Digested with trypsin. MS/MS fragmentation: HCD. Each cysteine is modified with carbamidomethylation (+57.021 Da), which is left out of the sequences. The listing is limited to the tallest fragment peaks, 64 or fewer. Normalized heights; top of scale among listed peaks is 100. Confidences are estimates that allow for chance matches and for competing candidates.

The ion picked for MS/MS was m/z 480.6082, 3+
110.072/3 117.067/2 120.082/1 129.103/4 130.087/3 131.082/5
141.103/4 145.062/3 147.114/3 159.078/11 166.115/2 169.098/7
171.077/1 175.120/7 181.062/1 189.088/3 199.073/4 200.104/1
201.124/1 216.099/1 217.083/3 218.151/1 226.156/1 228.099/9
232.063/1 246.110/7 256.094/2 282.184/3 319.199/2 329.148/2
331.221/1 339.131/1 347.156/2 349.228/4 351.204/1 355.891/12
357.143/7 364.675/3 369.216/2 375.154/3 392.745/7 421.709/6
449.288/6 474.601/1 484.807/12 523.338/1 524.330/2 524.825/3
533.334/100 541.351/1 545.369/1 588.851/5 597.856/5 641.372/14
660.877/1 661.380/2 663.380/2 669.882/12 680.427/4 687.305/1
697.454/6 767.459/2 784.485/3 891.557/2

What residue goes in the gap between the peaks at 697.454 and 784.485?
A difference of 87.031 is observed; it matches serine (S), residue mass 87.032.

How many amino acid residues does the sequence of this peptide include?
Residue count: 14.

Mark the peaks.
117.067 int. GS-CO, 131.082 a2, 141.103 int. PA-CO, 145.062 int. GS, 159.078 b2, 166.115 y2^2+, 169.098 int. PA, 175.120 y1, 189.088 int. SE-CO, 199.073 int. SE-H2O, 201.124 int. LS, 217.083 int. SE, 228.099 b3-H2O, 246.110 b3, 282.184 int. PAL, 331.221 y2, 347.156 a4, 349.228 y6^2+, 357.143 b4-H2O, 369.216 int. PALS, 375.154 b4, 392.745 y7^2+, 449.288 y8^2+, 474.601 p-H2O^3+, 484.807 y9^2+, 523.338 int. PAVVR, 524.330 y10-H2O^2+, 524.825 y10-NH3^2+, 533.334 y10^2+, 588.851 y11-H2O^2+, 597.856 y11^2+, 641.372 y12^2+, 660.877 y13-H2O^2+, 661.380 y13-H2O^2+ iso1, 669.882 y13^2+, 680.427 y6-NH3, 697.454 y6, 767.459 y7-NH3, 784.485 y7

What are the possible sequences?
TGSEPALSPAVVRR, 0.99

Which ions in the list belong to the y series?
y1, y2, y6, y7, y8, y9, y10, y11, y12 and y13.

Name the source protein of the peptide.
Breast cancer anti-estrogen resistance protein 3 (BCAR3, O75815), residues 368 to 381.